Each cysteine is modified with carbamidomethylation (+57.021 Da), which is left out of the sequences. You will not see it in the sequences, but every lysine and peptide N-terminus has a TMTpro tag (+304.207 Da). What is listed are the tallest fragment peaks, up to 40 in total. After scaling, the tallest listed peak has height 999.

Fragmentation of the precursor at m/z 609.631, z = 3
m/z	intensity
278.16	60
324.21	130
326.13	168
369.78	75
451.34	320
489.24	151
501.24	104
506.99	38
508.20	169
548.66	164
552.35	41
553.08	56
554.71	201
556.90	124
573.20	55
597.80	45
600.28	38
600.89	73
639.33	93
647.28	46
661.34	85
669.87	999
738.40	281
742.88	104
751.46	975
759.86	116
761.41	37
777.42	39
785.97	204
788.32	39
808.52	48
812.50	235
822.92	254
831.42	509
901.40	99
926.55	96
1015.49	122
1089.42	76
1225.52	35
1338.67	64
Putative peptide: SSCVYNPIIYCF
Confidence: 0.99
Modifications: only the fixed ones | Molecular formula: C77[13C]7H124N16[15N]2O23S2 | Intensity explained: 73% | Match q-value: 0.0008 | Protein match: Short-wave-sensitive opsin 1 (Opn1sw, P51491) | Organism: Mus musculus | Neutral mass: 1825.871 Da | Residues the ladder does not order: S1-C3
Labelled peaks:
278.16	60	unassigned
324.21	130	unassigned
326.13	168	y2+
369.78	75	b4++
451.34	320	a2+
489.24	151	y3+
501.24	104	unassigned
506.99	38	unassigned
508.20	169	b6++
548.66	164	unassigned
552.35	41	unassigned
553.08	56	unassigned
554.71	201	unassigned
556.90	124	b7++
573.20	55	unassigned
597.80	45	unassigned
600.28	38	unassigned
600.89	73	unassigned
639.33	93	b3+
647.28	46	unassigned
661.34	85	b9-H2O++ or b9-NH3++
669.87	999	b9++
738.40	281	b4+
742.88	104	b10-H2O++ or b10-NH3++
751.46	975	b10++
759.86	116	unassigned
761.41	37	unassigned
777.42	39	unassigned
785.97	204	unassigned
788.32	39	unassigned
808.52	48	unassigned
812.50	235	y6+
822.92	254	unassigned
831.42	509	b11++
901.40	99	b5+
926.55	96	y7+
1015.49	122	b6+
1089.42	76	y8+
1225.52	35	b8+
1338.67	64	b9+

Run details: The analysed material came from Mus musculus. The digesting enzyme was trypsin. The instrument in this experiment was Orbitrap Eclipse; ions were fragmented by CID. Fragments were measured at unit resolution, so match them within 0.5 m/z.